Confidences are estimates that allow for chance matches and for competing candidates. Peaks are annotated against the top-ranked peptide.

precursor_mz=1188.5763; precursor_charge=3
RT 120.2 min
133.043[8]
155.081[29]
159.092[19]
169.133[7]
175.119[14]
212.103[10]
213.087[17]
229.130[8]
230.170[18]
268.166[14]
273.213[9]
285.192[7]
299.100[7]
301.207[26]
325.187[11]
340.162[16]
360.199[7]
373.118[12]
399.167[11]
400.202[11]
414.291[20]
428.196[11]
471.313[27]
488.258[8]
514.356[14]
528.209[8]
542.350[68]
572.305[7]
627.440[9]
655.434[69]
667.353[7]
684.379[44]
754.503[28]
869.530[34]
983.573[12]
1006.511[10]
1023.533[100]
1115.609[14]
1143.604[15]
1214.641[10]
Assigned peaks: C(cam) immonium (133.043); int(PG) (155.081); W immonium (159.092); y1 (175.119); int(PN) (212.103); int(PD) (213.087); y2-NH3 (229.130); cleaved tag (230.170); int(PGL) (268.166); a1 (273.213); b1 (301.207); int(QPV) (325.187); int(PNQ) (340.162); y3 (360.199); int(C(+57.02)PD) (373.118); int(PDW) (399.167); b2 (414.291); int(PGLC(+57.02)) (428.196); b3 (471.313); y4 (488.258); a4 (514.356); int(PDWE) (528.209); b4 (542.350); a5 (627.440); b5 (655.434); y6-NH3 (667.353); y6 (684.379); b6 (754.503); b7 (869.530); b8 (983.573); y9-NH3 (1006.511); y9 (1023.533); a9 (1115.609); b9 (1143.604); b10 (1214.641)
Peptide call: (+229.16)-ALGALVDNC(+57.02)APGLC(+57.02)PDWEAWDPNQPVQNAR (prob. 99%)
Modified residues: a TMT 6/10/11-plex tag on the N-terminus, carbamidomethylation on C9 and carbamidomethylation on C14 | Calculated monoisotopic mass: 3562.6925 Da | Error: +4.1 ppm | Matched intensity: 95% | Cleavages seen: 15 of 29 | Source protein: Filamin-C (Flnc, Q8VHX6) | Neutral mass: 3562.707 Da | Order taken from the database: P11-D21, P22-Q24, P25-V26, N28-A29

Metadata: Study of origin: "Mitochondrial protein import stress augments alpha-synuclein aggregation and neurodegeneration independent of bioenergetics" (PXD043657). The analysed material came from Mus musculus. Sample conditions: material: spinal cord, Triton X-100 insoluble fraction; extract: 0.5% Triton X-100 insoluble fraction. Proteolysis was carried out with trypsin. The mass spectrometer was Orbitrap Fusion Lumos.